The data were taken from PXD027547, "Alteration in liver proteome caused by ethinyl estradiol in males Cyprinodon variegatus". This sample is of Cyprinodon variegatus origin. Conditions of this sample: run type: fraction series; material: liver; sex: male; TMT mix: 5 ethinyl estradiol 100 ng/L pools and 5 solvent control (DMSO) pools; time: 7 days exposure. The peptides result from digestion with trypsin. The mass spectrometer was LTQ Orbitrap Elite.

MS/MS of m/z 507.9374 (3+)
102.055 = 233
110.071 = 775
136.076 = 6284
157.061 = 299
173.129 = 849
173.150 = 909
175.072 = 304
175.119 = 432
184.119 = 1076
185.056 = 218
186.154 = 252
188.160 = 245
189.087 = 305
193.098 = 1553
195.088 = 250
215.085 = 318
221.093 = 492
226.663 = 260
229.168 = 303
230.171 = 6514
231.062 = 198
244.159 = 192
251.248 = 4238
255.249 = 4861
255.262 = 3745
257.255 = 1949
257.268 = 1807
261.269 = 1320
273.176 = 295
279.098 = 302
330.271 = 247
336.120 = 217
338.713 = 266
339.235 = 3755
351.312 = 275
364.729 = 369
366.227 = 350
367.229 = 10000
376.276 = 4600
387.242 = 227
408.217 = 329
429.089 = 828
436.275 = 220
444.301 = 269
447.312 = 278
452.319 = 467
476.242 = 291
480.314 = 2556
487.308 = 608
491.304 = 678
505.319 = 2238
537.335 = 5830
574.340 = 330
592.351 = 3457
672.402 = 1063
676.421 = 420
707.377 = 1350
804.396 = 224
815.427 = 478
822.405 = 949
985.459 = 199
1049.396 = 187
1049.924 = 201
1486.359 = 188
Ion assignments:
- y(1), 376.276
- y(2), 505.319
- y(3), 592.351
- y(4), 707.377
- y(5), 822.405
- b(1), 367.229
- b(1)^2+, 184.119
- b(2), 480.314
- b(3), 537.335
- b(5), 815.427
- b(5)^2+, 408.217
- y(2)-18, 487.308
- y(2)-18^2+, 244.159
- y(3)-18, 574.340
- y(5)-18, 804.396
- a(1), 339.235
- a(2), 452.319
- internal GY-28, 193.098
- internal GY, 221.093
- internal DN[Deamidated], 231.062
- internal YD, 279.098
- internal GYD, 336.120
- immonium E, 102.055
- immonium H, 110.071
- immonium Y, 136.076
- whole tag, 230.171
Ranked matches:
* [TMT6plex]-HIGYDN[Deamidated]SEK[TMT6plex]: 99%
Mods: a TMT 6/10/11-plex tag on the N-terminus, deamidation on N6 and a TMT 6/10/11-plex tag on K9 | Elemental formula: C61[13C]8H106N14[15N]2O22 | Precursor mass error: +1.8 ppm | Matched intensity: 65% | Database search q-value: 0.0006 | Protein: S-adenosylmethionine synthase (A0A3Q2E5V5) | Measured neutral mass: 1520.790 Da | Order taken from the database: none